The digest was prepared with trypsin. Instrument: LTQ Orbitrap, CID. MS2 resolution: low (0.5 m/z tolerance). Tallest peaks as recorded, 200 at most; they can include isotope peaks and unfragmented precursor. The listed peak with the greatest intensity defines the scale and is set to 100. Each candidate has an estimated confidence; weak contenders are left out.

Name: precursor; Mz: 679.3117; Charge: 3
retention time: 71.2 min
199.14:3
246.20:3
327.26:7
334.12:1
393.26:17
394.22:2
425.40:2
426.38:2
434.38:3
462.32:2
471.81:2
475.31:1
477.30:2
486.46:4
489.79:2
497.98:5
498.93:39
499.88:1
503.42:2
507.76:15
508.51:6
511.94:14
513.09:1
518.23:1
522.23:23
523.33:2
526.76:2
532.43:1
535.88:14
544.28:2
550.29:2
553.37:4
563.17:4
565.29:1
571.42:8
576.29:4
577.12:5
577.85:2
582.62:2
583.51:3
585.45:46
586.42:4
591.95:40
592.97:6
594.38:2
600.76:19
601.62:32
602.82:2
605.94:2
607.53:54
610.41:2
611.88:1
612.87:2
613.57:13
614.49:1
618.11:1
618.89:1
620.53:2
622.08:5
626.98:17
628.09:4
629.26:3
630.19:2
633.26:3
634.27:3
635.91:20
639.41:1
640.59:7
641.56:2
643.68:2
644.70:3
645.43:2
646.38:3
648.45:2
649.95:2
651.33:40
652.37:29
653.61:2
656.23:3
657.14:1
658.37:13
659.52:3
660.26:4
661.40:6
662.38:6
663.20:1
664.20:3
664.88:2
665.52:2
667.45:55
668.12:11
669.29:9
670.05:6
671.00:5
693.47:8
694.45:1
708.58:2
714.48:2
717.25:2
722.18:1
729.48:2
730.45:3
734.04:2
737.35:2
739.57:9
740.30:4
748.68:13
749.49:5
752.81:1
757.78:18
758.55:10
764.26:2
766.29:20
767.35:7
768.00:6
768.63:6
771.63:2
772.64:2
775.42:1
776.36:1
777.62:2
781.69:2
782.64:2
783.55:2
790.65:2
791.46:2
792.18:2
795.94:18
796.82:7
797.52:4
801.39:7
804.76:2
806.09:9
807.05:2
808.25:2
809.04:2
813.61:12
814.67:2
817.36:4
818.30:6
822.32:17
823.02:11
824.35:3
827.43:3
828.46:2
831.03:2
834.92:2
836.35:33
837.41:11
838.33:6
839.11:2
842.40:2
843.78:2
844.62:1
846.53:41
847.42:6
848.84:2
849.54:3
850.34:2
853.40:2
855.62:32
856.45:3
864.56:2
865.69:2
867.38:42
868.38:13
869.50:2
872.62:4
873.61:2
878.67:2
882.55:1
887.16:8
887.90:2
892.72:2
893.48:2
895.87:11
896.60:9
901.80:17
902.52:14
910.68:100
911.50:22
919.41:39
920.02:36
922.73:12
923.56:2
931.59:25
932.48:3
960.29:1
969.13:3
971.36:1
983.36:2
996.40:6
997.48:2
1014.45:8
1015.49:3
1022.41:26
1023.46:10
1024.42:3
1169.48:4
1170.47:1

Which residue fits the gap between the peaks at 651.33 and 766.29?
Observed 114.96, residue mass 115.03, matched to aspartate (D).

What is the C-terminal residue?
R, that is, arginine.

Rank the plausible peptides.
VVQVDHSAWM[+15.9949]TDEEFAR
Confidence: high, 99%

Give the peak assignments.
y_2: 246.20
y_3: 393.26
y_4: 522.23
y_5: 651.33
y_6: 766.29
y_7: 867.38
y_8: 1014.45
y_8++: 507.76
y_9++: 600.76
y_13++: 806.09
y_14++: 855.62
y_15++: 919.41
y_15+++: 613.57
b_2: 199.14
b_3: 327.26
b_8: 836.35
b_9: 1022.41
b_9++: 511.94
b_10: 1169.48
b_10++: 585.45
b_11++: 635.91
b_13++: 757.78
b_14++: 822.32
b_15++: 895.87
b_16++: 931.59
y_5-H2O: 633.26
b_6-H2O: 660.26
y_12++ or b_13-H2O++: 748.68
y_3 13C: 394.22
y_6 13C: 767.35
b_8 13C: 837.41
y_7 13C: 868.38
y_8 13C: 1015.49
b_9 13C: 1023.46
b_10 13C: 1170.47

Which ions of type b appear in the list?
b2, b3, b8, b9, b10, b11, b13, b14, b15 and b16.

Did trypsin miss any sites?
None.

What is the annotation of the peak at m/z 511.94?
Ion: b_9++. m/z: 511.94. Corresponds to the first 9 residues (VVQVDHSAW), charge 2+.

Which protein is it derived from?
Lipoxygenase (KIW84_045816, A0A9D4XP66, Pisum sativum), residues 360 to 376; it is shared, with other genes numbering 4.